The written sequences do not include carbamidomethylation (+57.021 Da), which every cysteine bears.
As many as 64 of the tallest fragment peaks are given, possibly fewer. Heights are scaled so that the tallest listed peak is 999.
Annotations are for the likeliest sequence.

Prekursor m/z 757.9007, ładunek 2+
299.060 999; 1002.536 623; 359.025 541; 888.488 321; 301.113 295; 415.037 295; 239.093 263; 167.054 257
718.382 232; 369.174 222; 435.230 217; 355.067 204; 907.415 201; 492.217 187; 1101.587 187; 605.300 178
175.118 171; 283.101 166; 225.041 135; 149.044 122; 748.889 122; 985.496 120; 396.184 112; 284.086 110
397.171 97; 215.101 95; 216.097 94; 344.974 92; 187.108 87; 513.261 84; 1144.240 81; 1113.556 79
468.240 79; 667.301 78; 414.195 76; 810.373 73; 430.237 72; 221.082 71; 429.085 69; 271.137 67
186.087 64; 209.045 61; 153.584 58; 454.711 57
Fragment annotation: 175.12 (y1 +R), 492.22 (y4 +GME), 605.30 (y5 +L), 718.38 (y6 +I), 888.49 (y8 +GI), 1002.54 (y9 +N), 1101.59 (y10 +V), 186.09 (b2 +QG), 301.11 (b3 +D), 414.20 (b4 +L), 513.26 (b5 +V), 985.50 (y9-NH3), 283.10 (b3-H2O), 284.09 (b3-NH3), 396.18 (b4-H2O), 397.17 (b4-NH3), 667.30 (b7-NH3), 748.89 (prec-H2O^2), 271.14 (internal VNG)
Possible identities:
  QGDLVNGIILGMER [0.99]
Theoretical neutral mass: 1513.7923 Da
Error: -3.6 ppm
Cleavages seen: 9 of 13
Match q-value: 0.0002
From protein: Transcription termination/antitermination protein NusA (nusA, A0A0K2GIS2)
Organism: Nitrospira moscoviensis
Order not fixed by the main ion series: Q1-G2, G7-I8, G11-E13

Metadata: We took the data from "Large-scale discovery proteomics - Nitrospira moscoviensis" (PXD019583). Organism: Nitrospira moscoviensis. Sample details: run type: fraction series; strain: M-1; genome: NZ_CP011801.1; material: cells; medium: NOB mineral salts medium with nitrite; setting: membrane bioreactor, steady state; extract: soluble protein fraction, high pH reversed-phase fractionated; fraction: high pH fraction 5. The proteins were cleaved with trypsin. Spectra were acquired on Q Exactive.